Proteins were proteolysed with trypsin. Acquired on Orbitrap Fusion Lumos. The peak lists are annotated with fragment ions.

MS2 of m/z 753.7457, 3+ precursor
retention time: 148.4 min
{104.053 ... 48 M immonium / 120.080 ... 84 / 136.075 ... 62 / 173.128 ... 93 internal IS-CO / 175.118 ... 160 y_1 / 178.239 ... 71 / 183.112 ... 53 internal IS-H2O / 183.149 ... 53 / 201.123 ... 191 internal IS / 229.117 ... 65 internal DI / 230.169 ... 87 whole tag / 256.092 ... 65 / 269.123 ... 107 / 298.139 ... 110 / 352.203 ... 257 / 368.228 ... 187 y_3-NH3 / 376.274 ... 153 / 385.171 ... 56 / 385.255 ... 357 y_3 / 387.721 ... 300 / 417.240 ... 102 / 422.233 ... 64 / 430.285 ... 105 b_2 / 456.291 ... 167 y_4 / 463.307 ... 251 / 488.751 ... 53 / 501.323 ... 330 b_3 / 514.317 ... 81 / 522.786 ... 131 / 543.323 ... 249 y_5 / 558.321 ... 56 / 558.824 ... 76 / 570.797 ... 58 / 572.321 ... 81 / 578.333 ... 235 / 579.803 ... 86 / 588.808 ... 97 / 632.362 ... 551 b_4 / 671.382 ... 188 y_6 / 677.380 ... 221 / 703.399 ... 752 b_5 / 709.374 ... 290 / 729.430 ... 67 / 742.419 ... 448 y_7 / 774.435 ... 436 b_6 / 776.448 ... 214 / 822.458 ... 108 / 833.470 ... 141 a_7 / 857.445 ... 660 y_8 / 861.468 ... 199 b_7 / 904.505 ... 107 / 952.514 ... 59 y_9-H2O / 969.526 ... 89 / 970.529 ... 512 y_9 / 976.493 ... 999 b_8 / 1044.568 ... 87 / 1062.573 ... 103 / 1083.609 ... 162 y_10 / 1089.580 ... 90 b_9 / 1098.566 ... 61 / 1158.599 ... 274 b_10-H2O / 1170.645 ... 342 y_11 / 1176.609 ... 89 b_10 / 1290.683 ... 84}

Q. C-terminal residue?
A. R, arginine.

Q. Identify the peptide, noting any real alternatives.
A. [TMT6plex]-SLAMAASDISLLDAQSAPLR
Conf.: high, 99%

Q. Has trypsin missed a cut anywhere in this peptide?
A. No missed sites.

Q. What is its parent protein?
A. Beta-lactoglobulin (LGB, P02754, Bos taurus), residues 37 to 56.